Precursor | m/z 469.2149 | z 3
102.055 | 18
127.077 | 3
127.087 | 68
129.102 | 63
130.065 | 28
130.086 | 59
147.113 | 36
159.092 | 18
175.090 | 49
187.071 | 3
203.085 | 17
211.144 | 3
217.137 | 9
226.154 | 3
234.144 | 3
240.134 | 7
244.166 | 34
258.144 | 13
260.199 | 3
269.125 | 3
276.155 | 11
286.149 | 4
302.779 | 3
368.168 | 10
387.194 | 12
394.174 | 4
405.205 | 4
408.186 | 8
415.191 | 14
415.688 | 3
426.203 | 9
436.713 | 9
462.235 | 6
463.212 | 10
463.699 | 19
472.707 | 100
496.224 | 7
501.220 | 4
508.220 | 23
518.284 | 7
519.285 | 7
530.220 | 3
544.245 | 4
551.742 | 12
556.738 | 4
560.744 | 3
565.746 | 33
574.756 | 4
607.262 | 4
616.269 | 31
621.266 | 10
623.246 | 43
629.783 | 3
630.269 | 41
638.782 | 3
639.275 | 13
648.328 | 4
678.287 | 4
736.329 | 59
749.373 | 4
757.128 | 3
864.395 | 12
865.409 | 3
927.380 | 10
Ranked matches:
* EREEREDWEK, very high, 98%
Molecular formula: C58H88N18O23
Calculated monoisotopic mass: 1404.6270 Da
Cleavages seen: 7 of 9
From protein: Cytochrome b-c1 complex subunit 7 (UQCR-14, Q9VXI6)
Position in protein: 100-109
Species: Drosophila melanogaster
Measured neutral mass: 1404.623 Da
Explained peaks: 147.113 (y1), 276.155 (y2), 462.235 (y3), 496.224 (y7++), 560.744 (y8++), 426.203 (y9+++), 286.149 (b2), 415.191 (b3), 544.245 (b4), 472.707 (b7++), 565.746 (b8++), 630.269 (b9++), 129.102 (y1-H2O), 130.086 (y1-NH3), 258.144 (y2-H2O), 551.742 (y8-H2O++), 629.783 (y9-H2O++), 269.125 (b2-NH3), 927.380 (b7-NH3), 463.699 (b7-H2O++), 556.738 (b8-H2O++), 621.266 (b9-H2O++), 102.055 (a1), 387.194 (a3), 463.212 (precursor-H2O+++), 530.220 (int. ERED), 159.092 (W immonium)

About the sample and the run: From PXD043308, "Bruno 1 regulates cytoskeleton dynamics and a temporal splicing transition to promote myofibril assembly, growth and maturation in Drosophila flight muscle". Material from Drosophila melanogaster was analysed. The proteins were cleaved with trypsin. Fragmentation by HCD; spectra measured on Q Exactive HF.